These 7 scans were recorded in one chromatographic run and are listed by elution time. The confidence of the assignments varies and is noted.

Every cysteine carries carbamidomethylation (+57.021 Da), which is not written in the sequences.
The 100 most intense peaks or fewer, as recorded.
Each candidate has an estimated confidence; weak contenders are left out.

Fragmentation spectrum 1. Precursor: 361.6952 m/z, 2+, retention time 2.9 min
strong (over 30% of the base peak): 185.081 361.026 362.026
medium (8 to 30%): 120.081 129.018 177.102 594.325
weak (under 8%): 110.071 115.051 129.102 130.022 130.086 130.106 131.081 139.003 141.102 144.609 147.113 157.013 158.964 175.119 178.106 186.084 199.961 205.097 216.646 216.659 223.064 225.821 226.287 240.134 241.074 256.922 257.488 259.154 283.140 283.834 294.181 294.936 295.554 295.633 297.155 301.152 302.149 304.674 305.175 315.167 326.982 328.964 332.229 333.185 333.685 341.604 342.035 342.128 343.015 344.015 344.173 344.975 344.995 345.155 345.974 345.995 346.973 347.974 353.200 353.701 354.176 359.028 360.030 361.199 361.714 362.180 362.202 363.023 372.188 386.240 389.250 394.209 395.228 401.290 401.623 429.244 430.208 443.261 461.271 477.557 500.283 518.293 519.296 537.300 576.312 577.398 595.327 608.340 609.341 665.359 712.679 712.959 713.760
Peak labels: y(1) +K 147.113; y(3) +GK 332.229; y(4) +E 461.271; y(5) +F 608.340; y(5)++ 304.674; y(6) +G 665.359; y(6)++ 333.185; b(2) +GG 115.051; y(1)-H2O 129.102; y(1)-NH3 130.086; y(4)-H2O 443.261; F immonium 120.081; y(1)-H2O iso1 130.106; y(5)++ iso1 305.175; y(6)++ iso1 333.685; y(5) iso1 609.341
ID: GGFEGKK
Chance of being right: 90%
Intensity explained: 11%
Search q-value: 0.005
Looks chimeric with: KGAATFK (2+, m/z 361.71): y(2) 294.181; y(3) 395.228; b(5) 429.244; y(5) 537.300; b(6) 576.312; y(6) 594.325

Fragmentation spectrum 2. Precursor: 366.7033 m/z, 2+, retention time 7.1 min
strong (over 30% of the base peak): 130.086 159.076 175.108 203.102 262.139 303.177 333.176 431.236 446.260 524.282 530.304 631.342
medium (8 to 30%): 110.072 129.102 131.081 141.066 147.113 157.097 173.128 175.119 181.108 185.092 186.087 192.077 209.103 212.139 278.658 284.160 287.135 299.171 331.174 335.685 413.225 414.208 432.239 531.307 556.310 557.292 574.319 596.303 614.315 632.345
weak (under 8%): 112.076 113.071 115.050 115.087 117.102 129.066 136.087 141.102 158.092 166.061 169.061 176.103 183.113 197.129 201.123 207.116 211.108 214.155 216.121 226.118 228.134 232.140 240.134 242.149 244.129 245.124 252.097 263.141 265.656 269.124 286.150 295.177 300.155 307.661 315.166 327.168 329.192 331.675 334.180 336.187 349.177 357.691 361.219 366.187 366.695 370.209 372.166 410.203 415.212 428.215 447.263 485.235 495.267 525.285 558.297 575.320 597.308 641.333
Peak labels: y(1) +R 175.119; y(2) +G 232.140; y(3) +A 303.177; y(4) +Q 431.236; y(4)++ 216.121; y(5) +V 530.304; y(5)++ 265.656; b(2) +TT 203.102; y(1)-NH3 158.092; y(3)-NH3 286.150; y(4)-H2O 413.225; y(4)-NH3 414.208; b(2)-H2O 185.092; b(3)-H2O 284.160; a(2) 175.108; internal-VQA 299.171; y(4)-NH3 iso1 415.212; y(4) iso1 432.239; y(5) iso1 531.307
ID: TTVQAGR
Chance of being right: 98%
Intensity explained: 34%
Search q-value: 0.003

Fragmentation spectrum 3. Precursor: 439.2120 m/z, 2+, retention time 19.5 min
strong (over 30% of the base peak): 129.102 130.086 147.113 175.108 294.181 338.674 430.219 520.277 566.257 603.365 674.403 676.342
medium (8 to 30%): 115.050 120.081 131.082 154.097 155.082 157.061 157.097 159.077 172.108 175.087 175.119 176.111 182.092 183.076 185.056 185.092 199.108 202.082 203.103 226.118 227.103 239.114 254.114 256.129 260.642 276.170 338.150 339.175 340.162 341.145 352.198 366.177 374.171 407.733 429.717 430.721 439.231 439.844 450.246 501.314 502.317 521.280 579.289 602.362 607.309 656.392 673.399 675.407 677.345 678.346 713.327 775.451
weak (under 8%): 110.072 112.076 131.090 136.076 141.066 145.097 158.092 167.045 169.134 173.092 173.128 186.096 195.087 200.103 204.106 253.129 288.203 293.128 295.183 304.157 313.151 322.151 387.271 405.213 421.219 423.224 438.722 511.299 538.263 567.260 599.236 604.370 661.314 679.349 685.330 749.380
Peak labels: y(1) +R 175.119; y(3) +QF 450.246; y(4) +E 579.289; y(5) +P 676.342; y(5)++ 338.674; b(2) +SN 202.082; y(1)-NH3 158.092; b(2)-NH3 185.056; F immonium 120.081; y(5)++ iso1 339.175; y(5) iso1 677.345
ID: SNPEQFR
Chance of being right: 80%
Looks chimeric with: QAASPEFK (2+, m/z 439.22): y(1) 147.113; b(2) 200.103; y(2) 294.181; y(3) 423.224; y(4) 520.277; y(5) 607.309; y(6) 678.346; y(7) 749.380

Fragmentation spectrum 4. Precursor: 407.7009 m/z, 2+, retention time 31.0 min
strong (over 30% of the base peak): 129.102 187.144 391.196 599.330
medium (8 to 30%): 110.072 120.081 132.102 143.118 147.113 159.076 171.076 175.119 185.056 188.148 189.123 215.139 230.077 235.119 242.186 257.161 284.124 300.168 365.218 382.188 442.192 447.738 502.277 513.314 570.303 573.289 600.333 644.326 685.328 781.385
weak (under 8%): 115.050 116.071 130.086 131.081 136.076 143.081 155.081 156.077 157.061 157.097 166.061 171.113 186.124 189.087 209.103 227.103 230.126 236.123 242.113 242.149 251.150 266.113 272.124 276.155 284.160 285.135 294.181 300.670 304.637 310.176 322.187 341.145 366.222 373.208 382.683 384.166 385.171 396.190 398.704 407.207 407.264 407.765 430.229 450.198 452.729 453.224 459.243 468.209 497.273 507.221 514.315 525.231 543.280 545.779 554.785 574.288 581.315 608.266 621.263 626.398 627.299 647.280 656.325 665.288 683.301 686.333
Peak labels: -
ID: none found

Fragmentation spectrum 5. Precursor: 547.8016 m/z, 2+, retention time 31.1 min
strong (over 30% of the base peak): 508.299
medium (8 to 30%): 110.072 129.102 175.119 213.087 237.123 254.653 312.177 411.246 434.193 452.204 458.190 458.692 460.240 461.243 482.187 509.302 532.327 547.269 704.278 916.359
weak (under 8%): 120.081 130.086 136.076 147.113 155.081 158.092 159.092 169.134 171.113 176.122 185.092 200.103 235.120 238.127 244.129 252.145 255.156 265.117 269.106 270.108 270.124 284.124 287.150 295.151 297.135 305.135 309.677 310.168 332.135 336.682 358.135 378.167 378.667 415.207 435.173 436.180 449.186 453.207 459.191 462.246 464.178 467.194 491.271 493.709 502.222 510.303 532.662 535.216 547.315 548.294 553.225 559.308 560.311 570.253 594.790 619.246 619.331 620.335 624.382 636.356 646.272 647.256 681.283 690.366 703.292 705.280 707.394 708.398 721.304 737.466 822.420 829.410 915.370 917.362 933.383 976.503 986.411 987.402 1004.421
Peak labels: y(1) +K 147.113; y(5) 624.382; y(6) +I 737.466; b(3) +DNQ 358.135; y(1)-H2O 129.102; y(1)-NH3 130.086; H immonium 110.072
ID: DNQIVQLHK
Chance of being right: 50%
Looks chimeric with: QWHPDGPDAQPVHR (3+, m/z 547.26): y(1) 175.119; y(2) 312.177; y(3) 411.246; b(3) 452.204; y(4) 508.299; y(5) 636.356; y(6) 707.394; b(6) 721.304; y(7) 822.420; b(8) 933.383; b(9) 1004.421

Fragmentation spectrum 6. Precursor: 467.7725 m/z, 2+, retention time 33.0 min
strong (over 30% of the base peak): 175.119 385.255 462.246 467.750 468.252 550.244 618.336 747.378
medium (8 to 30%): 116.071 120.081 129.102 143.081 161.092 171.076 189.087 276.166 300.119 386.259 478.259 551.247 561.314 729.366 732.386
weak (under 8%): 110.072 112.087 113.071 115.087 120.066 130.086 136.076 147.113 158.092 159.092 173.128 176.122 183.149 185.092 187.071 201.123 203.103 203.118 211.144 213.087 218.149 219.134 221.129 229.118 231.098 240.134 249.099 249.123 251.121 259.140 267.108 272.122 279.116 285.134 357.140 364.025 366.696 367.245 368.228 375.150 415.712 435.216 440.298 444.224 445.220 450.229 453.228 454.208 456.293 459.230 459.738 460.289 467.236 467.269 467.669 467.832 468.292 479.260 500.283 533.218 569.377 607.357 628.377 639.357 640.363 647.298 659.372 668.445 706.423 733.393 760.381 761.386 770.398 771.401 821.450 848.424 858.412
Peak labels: y(1) +K 147.113; y(2) +A 218.149; y(3) +K[GG] 460.289; y(4) +F 607.357; y(5) +V 706.423; y(6) +D 821.450; b(2) +ID 229.118; y(1)-H2O 129.102; y(1)-NH3 130.086; a(2) 201.123; F immonium 120.081
ID: IDVFK[GG]AK
Chance of being right: 90%
Intensity explained: 5%
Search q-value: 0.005
Looks chimeric with: STEGVWTR (2+, m/z 468.23): y(1) 175.119; b(2) 189.087; y(2) 276.166; b(4) 375.150; y(3) 462.246; y(4) 561.314; y(5) 618.336; y(6) 747.378; y(7) 848.424

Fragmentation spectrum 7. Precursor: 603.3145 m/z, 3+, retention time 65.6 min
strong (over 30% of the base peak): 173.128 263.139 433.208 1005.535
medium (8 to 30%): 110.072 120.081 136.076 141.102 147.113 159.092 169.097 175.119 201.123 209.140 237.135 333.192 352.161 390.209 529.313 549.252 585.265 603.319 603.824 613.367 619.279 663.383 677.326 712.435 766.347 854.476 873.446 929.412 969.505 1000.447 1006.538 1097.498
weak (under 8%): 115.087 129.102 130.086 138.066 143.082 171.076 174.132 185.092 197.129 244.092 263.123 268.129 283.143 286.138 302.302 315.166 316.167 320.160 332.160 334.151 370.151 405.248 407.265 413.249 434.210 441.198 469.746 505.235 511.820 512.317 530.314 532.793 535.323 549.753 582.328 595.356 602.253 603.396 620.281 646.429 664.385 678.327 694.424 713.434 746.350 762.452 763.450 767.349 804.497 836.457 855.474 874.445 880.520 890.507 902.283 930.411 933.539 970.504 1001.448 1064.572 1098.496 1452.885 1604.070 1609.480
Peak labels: -
ID: no reliable match

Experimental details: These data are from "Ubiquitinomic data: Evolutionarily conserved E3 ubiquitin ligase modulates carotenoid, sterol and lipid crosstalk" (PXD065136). Sample source (organism): Phaffia rhodozyma. Sample details: strain: CBS 6938; genotype: wild type; material: cells; time: 12 h culture; extract: K-ε-GG ubiquitin remnant peptide enrichment. Digestion of the proteins employed trypsin. Instrument: Q Exactive HF-X (fragmentation by HCD).